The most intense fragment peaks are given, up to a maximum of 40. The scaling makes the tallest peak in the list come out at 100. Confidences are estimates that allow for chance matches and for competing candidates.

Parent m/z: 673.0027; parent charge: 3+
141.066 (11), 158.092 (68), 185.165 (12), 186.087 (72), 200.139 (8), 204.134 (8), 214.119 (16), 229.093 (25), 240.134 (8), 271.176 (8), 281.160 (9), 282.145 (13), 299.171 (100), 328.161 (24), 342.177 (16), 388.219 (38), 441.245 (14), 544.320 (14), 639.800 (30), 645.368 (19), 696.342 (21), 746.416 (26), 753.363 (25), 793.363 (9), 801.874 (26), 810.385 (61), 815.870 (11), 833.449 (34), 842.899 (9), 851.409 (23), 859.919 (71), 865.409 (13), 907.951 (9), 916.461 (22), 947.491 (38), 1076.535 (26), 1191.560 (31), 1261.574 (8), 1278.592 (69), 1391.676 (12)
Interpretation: NAIVNNLSDENSTARPSKS
Estimated confidence: very high, 99%
Other contenders: none in contention
Precursor error: -0.5 ppm | Explained intensity: 87% | Backbone bonds with an ion: 12 of 18 | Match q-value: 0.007 | Protein: Shugoshin (SGO1, A6ZNS5) | Position in protein: 511-529 | Protein's organism: Saccharomyces cerevisiae | Observed mass: 2015.986 Da | Cleavage: one end was not made by the enzyme
Identified fragments: a2 at 158.092 | b2 at 186.087 | VN internal at 214.119 | NN internal at 229.093 | a3 at 271.176 | b3-H2O at 281.160 | b3-NH3 at 282.145 | b3 at 299.171 | VNN internal at 328.161 | NNL internal at 342.177 | IVNN internal at 441.245 | y12++ at 639.800 | y6 at 645.368 | y13++ at 696.342 | y7 at 746.416 | y14++ at 753.363 | y15-NH3++ at 801.874 | y15++ at 810.385 | y8 at 833.449 | y16-NH3++ at 851.409 | y16++ at 859.919 | y17-NH3++ at 907.951 | y17++ at 916.461 | y9 at 947.491 | y10 at 1076.535 | y11 at 1191.560 | y12-NH3 at 1261.574 | y12 at 1278.592 | y13 at 1391.676

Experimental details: Species sampled: Saccharomyces cerevisiae. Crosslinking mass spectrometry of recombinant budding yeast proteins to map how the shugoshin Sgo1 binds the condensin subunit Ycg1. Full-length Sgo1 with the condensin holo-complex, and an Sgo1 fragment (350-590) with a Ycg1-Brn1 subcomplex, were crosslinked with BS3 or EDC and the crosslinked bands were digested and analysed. Sample details: material: recombinant Sgo1 (350-590) with Ycg1 (6-932, delta 499-555)-Brn1 (384-529); treatment: BS3 crosslinking; extract: gel band, trypsin digest. The peptides result from digestion with trypsin. Instrument used: Orbitrap Fusion Lumos.